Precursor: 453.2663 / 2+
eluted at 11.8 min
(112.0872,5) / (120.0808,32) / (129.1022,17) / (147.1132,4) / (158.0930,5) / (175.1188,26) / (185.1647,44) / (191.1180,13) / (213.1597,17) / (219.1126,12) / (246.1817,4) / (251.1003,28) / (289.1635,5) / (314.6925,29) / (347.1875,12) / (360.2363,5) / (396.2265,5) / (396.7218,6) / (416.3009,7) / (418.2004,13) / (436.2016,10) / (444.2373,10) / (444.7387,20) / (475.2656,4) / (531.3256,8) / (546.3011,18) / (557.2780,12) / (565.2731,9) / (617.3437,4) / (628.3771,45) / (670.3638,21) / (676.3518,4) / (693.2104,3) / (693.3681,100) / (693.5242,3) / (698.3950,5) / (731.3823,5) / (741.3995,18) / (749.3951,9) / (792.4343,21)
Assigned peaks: 112.0872 = imm(R-NH3) | 120.0808 = imm(F) | 129.1022 = y1-H2O | 147.1132 = y1 | 185.1647 = a2 | 191.1180 = int(FA-CO) | 213.1597 = b2 | 219.1126 = int(FA) | 347.1875 = y6++ | 360.2363 = y3 | 396.7218 = y7++ | 475.2656 = y4 | 693.3681 = y6 | 741.3995 = b7-H2O | 792.4343 = y7
Shortlist:
1) IVFADRGK - 0.99
Modified residues: none; Formula: C41H68N12O11; Theoretical neutral mass: 904.5131 Da; Precursor error: +5.5 ppm; Matched intensity: 50%; Cleavages seen: 5 of 7; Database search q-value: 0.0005; Protein: Phosphoribosyl-AMP cyclohydrolase (hisI, B2UPH1); Position in protein: 10-17; Protein's organism: Akkermansia muciniphila

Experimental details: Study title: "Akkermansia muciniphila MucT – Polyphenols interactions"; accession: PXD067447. Sample species: Akkermansia muciniphila ATCC BAA-835. Sample conditions: strain: MucT (ATCC BAA-835); material: cells; medium: basal medium; treatment: vehicle control; time: 12 h. The proteins underwent trypsin digestion. Precursors were fragmented using HCD; instrument: Orbitrap Exploris 480.